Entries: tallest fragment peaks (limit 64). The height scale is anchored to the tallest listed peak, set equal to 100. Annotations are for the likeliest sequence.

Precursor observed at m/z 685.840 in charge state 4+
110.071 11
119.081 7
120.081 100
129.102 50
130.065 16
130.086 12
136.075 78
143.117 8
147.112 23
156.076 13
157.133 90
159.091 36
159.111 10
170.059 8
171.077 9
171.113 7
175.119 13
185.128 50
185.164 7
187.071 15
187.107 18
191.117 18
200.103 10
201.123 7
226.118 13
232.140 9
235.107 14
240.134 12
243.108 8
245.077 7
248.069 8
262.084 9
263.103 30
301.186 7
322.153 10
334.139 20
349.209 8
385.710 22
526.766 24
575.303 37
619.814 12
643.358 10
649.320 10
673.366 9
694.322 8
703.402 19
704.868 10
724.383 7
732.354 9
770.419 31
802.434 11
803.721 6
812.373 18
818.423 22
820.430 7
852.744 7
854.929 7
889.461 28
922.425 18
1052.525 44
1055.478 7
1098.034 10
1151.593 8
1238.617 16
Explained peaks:
147.11  y1
349.21  y3
575.30  y5
703.40  y6
818.42  y7
889.46  y8
1052.53  y9
526.77  y9^2
1151.59  y10
1238.62  y11
619.81  y11^2
704.87  y13^2
854.93  y15^2
1098.03  y19^2
732.35  y19^3
803.72  y21^3
852.74  y22^3
185.13  b2
129.10  y1-H2O
130.09  y1-NH3
157.13  a2
143.12  int(GL-CO)
159.11  int(SV-CO)
171.11  int(GL)
187.07  int(AD)
187.11  int(SV)
201.12  int(LS)
235.11  int(YA)
245.08  int(DE)
263.10  int(FD)
334.14  int(AFD)
120.08  Imm-F
136.08  Imm-Y
159.09  Imm-W
First choice: LAFDVNDEKNWGLSVYADKPETTK
ID confidence: 0.99
Monoisotopic mass: 2739.3392 Da
Backbone bonds with an ion: 14 of 23
From protein: Alpha-1-acid glycoprotein 1 (ORM1, P02763)
Location: 130-153
Residues whose order the peaks leave open: L1-A2, D4-V5, N6-K9, N10-W11, G12-L13, P20-E21

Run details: The biological material was derived from Homo sapiens. Recorded for this sample: material: urine; clinical group: healthy; extract: protein fraction (ultrafiltration retentate, digested); fraction: fraction 6; method: LC-MS/MS, Q Exactive. How were the ions fragmented? By HCD.